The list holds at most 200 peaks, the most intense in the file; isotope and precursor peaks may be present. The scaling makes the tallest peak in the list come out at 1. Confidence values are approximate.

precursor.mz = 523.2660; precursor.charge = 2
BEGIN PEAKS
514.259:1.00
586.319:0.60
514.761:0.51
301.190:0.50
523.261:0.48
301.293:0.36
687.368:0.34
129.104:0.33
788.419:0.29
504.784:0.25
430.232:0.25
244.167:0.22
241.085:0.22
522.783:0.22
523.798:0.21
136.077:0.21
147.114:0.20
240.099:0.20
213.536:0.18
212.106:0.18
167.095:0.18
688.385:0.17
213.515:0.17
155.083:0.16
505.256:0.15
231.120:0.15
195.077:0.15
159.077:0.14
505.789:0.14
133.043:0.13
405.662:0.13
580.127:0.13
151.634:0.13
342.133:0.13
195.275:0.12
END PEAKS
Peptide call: QETTGVEGPK
ID confidence: 99%
Modifications: none; Elemental formula: C43H72N12O18; Theoretical neutral mass: 1044.5088 Da; Error: +8.3 ppm; Explained intensity: 62%; From protein: Collagen alpha-1(I) chain (COL1A1, P02452); Residues: 105-114; Species: Homo sapiens; Specificity: one end was not made by the enzyme
Explained peaks: 147.114 -> y(1) | 244.167 -> y(2) | 301.190 -> y(3) | 430.232 -> y(4) | 586.319 -> y(6) | 687.368 -> y(7) | 788.419 -> y(8) | 129.104 -> y(1)-18 | 240.099 -> b(2)-18 | 241.085 -> b(2)-17 | 342.133 -> b(3)-17 | 514.259 -> prec-18^2 | 523.261 -> prec^2 | 155.083 -> int. GP | 159.077 -> int. TG | 514.761 -> prec-18^2 M+1

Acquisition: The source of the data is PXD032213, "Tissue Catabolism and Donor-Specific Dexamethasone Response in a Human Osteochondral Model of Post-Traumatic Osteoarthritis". Species: Homo sapiens. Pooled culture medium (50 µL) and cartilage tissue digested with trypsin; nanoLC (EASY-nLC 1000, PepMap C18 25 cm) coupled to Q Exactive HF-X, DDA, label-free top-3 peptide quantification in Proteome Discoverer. Sample conditions: material: explant culture medium; clinical group: normal (Collins grade 0-1); treatment: no treatment; time: pooled medium days 3-21; medium: low-glucose phenol red-free DMEM. Proteins were digested with trypsin. Spectra from Q Exactive HF-X, fragmentation method HCD.